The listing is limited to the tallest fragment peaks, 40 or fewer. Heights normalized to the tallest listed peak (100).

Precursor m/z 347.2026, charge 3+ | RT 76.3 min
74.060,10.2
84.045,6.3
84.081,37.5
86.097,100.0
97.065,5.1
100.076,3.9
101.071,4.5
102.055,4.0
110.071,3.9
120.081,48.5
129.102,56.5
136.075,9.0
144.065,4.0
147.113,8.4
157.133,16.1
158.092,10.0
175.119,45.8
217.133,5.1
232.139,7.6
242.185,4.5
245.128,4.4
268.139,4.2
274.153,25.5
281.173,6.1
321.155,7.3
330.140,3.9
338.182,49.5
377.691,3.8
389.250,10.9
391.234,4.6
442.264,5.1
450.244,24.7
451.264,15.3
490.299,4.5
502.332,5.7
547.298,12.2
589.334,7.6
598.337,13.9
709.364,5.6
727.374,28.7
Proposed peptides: {"ALKEFIYR": "99%"}
Chemical formula: C50H78N12O12
Precursor error: -0.2 ppm
Share of listed intensity explained: 65%
Bonds covered: 5 of 7
From protein: E3 ubiquitin-protein ligase UBR1 (UBR1, P19812)
Residues: 43-50
Measured neutral mass: 1038.586 Da
Order not shown by the fragments: A1-K3
Peak identities: 175.12: y1, 338.18: y2, 451.26: y3, 598.34: y4, 727.37: y5, 442.26: b4, 589.33: b5, 158.09: y1-NH3, 321.16: y2-NH3, 709.36: y5-H2O, 157.13: a2, 242.19: internal-LK, 84.05: E-H2O immonium, 84.08: K-NH3 immonium, 86.10: L/I immonium, 102.06: E immonium, 120.08: F immonium, 136.08: Y immonium

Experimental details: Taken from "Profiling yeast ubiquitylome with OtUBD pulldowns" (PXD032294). Organism: Saccharomyces cerevisiae. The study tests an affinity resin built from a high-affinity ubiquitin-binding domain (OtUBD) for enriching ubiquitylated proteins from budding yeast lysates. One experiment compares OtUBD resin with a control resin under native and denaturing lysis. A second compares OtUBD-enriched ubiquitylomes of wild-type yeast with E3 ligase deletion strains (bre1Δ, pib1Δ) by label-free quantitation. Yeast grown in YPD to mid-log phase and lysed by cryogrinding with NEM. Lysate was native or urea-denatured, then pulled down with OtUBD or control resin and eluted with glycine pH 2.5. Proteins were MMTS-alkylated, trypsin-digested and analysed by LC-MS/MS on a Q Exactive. Conditions of this sample: material: whole cell lysate, affinity pulldown eluate; medium: YPD; time: mid-exponential phase. The protease used was trypsin. Tandem mass spectra were obtained on Q Exactive.